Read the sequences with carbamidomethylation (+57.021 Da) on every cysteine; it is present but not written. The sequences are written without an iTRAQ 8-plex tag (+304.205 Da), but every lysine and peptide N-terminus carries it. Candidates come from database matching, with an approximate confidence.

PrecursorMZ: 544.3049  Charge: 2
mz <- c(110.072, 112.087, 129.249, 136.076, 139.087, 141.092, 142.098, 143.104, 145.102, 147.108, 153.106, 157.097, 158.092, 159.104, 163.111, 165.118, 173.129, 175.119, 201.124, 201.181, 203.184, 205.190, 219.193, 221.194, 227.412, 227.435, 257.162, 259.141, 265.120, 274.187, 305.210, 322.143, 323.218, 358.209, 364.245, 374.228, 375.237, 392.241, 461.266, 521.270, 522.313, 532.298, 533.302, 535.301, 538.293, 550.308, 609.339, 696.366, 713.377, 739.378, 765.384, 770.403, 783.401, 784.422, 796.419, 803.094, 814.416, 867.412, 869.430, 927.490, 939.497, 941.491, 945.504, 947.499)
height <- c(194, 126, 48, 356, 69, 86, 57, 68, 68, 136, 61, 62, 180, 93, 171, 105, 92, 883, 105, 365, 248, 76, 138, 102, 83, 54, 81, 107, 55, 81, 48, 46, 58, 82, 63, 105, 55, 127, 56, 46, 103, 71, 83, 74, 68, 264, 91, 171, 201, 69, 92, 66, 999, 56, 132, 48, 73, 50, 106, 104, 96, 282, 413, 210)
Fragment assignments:
m/z 175.12: y(1)
m/z 274.19: y(2)
m/z 375.24: y(3)
m/z 538.29: y(4)
m/z 609.34: y(5)
m/z 696.37: y(6)
m/z 392.24: b(1)
m/z 550.31: b(3)
m/z 713.38: b(4)
m/z 814.42: b(5)
m/z 158.09: y(1)-NH3
m/z 257.16: y(2)-NH3
m/z 358.21: y(3)-NH3
m/z 521.27: y(4)-NH3
m/z 461.27: b(2)-H2O
m/z 532.30: b(3)-H2O
m/z 796.42: b(5)-H2O
m/z 364.25: a(1)
m/z 522.31: a(3)
m/z 535.30: p-H2O++
m/z 112.09: imm(R-NH3)
m/z 136.08: imm(Y)
m/z 305.21: intact tag
Best match: SSAYTVR 99%
Molecular formula: C40[13C]7H78N13[15N]O15; Theoretical neutral mass: 1086.5976 Da; Error: -2.2 ppm; Order taken from the database: none

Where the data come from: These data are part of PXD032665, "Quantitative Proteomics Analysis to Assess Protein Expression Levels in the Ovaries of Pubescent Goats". Biological source: Capra hircus. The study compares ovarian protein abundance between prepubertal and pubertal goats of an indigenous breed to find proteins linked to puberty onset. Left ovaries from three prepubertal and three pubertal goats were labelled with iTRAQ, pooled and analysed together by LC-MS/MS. The sample: strain: Anhui white goat; material: ovary; itraq mix: prepubertal and pubertal ovaries. Digestion was done with trypsin. These spectra were measured on Q Exactive HF.